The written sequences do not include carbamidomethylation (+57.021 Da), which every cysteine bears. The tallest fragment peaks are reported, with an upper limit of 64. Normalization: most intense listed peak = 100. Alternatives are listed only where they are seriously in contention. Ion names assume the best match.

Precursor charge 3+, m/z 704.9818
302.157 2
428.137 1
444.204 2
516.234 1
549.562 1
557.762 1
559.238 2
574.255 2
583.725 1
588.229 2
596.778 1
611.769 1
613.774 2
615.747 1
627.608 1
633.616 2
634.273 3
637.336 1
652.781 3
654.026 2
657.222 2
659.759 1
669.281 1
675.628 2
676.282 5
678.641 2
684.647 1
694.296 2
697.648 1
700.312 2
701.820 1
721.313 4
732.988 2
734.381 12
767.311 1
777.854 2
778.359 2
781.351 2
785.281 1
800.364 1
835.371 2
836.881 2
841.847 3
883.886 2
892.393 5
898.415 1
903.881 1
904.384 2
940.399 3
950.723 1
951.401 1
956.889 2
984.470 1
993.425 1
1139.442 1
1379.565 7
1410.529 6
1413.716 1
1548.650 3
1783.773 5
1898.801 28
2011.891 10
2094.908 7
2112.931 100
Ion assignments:
| m/z | ion |
|---|---|
| 637.34 | y7 |
| 734.38 | y8 |
| 516.23 | y10 2+ |
| 652.78 | y13 2+ |
| 721.31 | y14 2+ |
| 777.85 | y15 2+ |
| 835.37 | y16 2+ |
| 1783.77 | y17 |
| 892.39 | y17 2+ |
| 1898.80 | y18 |
| 2011.89 | y19 |
| 444.20 | b4 |
| 559.24 | b5 |
| 1379.57 | b12 |
| 767.31 | b14 2+ |
| 883.89 | y17-NH3 2+ |
| 903.88 | b17-H2O 2+ |
| 904.38 | b17-NH3 2+ |
| 2112.93 | precursor |
| 778.36 | y15 2+ isotope |
Peptide call: TIDNDLHGTDHCPGFGSAAK
Posterior probability: 99%
Theoretical neutral mass: 2111.9331 Da
Matched intensity: 69%
Backbone bonds with an ion: 11 of 19
Source protein: Pyrophosphate--fructose 6-phosphate 1-phosphotransferase (pfp, B2UM45)
Location: 143-162

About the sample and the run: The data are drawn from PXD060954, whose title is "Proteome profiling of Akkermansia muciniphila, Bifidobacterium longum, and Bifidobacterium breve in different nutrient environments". Sample from Akkermansia muciniphila ATCC BAA-835. Conditions of this sample: strain: ATCC BAA-835; treatment: monoculture; medium: BHI base medium; material: cell pellet; time: 24 h. Digestion of the proteins employed trypsin. Measurements were performed with timsTOF Pro as the instrument.